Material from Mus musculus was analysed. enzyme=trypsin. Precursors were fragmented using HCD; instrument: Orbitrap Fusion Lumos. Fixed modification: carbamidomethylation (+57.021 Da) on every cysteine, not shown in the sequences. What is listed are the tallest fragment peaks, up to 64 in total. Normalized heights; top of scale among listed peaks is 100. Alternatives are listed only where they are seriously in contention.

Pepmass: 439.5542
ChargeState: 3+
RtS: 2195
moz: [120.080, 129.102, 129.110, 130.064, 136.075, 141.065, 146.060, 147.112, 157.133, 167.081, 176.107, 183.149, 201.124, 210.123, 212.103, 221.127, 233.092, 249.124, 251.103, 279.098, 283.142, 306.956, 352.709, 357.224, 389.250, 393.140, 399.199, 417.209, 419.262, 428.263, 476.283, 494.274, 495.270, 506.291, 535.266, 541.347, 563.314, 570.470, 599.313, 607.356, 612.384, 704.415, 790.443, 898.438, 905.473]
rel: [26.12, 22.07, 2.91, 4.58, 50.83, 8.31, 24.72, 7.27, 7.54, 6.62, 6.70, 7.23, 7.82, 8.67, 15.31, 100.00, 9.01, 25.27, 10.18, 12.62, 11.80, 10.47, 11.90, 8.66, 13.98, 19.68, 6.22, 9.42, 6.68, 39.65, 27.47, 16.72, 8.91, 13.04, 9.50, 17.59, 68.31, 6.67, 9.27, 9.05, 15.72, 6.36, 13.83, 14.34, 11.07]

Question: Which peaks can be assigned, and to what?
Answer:
y1 147.112
y2 389.250
y3 476.283
y4 563.314
y6 790.443
y7 905.473
b2 249.124
y1-H2O 129.102
a2 221.127
int. LS 201.124
int. YD-CO 251.103
int. YD 279.098
int. YDN 393.140
int. SSK(gg)-H2O 399.199
int. SSK(gg) 417.209
imm(F) 120.080
imm(Y) 136.075

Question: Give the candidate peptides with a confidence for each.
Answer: TFYDNLSSK(gg)K
Est. probability: 99%
Could also be: none

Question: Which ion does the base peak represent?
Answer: m/z 221.127 is assigned as a2, that is, the first 2 residues (TF), charge 1+, minus CO.